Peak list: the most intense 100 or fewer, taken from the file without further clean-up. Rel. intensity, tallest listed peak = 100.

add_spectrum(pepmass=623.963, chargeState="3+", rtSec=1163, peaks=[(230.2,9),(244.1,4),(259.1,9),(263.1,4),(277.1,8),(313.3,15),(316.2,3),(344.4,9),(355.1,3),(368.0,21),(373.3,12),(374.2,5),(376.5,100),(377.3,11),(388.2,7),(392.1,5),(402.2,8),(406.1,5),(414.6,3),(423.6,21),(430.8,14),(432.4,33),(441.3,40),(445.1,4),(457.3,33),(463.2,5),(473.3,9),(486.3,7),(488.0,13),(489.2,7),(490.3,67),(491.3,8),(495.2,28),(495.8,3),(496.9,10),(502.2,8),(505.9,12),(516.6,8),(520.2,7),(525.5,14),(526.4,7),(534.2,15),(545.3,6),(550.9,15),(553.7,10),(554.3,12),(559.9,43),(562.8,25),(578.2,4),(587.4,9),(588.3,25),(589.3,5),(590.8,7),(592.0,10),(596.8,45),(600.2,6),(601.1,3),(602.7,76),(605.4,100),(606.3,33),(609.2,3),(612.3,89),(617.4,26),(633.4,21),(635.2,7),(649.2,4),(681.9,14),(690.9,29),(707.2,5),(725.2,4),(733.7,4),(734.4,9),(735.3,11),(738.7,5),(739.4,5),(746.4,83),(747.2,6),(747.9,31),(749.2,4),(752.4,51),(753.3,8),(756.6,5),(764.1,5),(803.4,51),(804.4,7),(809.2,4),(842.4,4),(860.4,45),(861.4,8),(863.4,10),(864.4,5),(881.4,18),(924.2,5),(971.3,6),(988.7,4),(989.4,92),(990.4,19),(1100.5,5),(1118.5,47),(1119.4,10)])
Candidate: (tmt)-NIC(cam)EGGEEM(ox)DNK(tmt) (confident, 99%)
Modified residues: a TMT 6/10/11-plex tag on the N-terminus, carbamidomethylation on C3, oxidation on M9 and a TMT 6/10/11-plex tag on K12
Chemical formula: C69[13C]8H126N18[15N]2O29S2
Share of listed intensity explained: 60%
Backbone bonds with an ion: 10 of 11
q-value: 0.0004
Protein's organism: Homo sapiens
Neutral mass: 1868.867 Da
Order taken from the database: N1-I2
Ions assigned:
m/z 316.2: a1
m/z 430.8: b6^2+
m/z 441.3: y5^2+
m/z 457.3: b2
m/z 473.3: y2-17
m/z 490.3: y2
m/z 491.3: y2 isotope
m/z 495.2: b7^2+
m/z 505.9: y6^2+
m/z 534.2: y7^2+
m/z 550.9: b8-18^2+
m/z 559.9: b8^2+
m/z 562.8: y8^2+
m/z 587.4: y3-18
m/z 588.3: y3-17
m/z 605.4: y3
m/z 606.3: y3 isotope
m/z 617.4: b3
m/z 633.4: b9^2+
m/z 681.9: b10-18^2+
m/z 690.9: b10^2+
m/z 734.4: y4-18
m/z 735.3: y4-17
m/z 746.4: b4
m/z 747.2: b4 isotope
m/z 747.9: b11^2+
m/z 752.4: y4
m/z 753.3: y4 isotope
m/z 803.4: b5
m/z 804.4: b5 isotope
m/z 842.4: b6-18
m/z 860.4: b6
m/z 861.4: b6 isotope
m/z 863.4: y5-18
m/z 881.4: y5
m/z 989.4: b7
m/z 990.4: b7 isotope
m/z 1100.5: b8-18
m/z 1118.5: b8
m/z 1119.4: b8 isotope

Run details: The biological material was derived from Homo sapiens. Conditions of this sample: run type: fraction series; strain: Jurkat; material: cells; health: T-cell acute lymphoblastic leukemia cell line; time: 4 hours; tmt channels: vehicle (DMSO) x3, ALV1 1 µM, ALV2 1 µM; fraction: 2. The proteins underwent trypsin digestion. The instrument in this experiment was Orbitrap Fusion Lumos; ions were fragmented by CID. Fragment masses are of low resolution, good to about 0.5 m/z.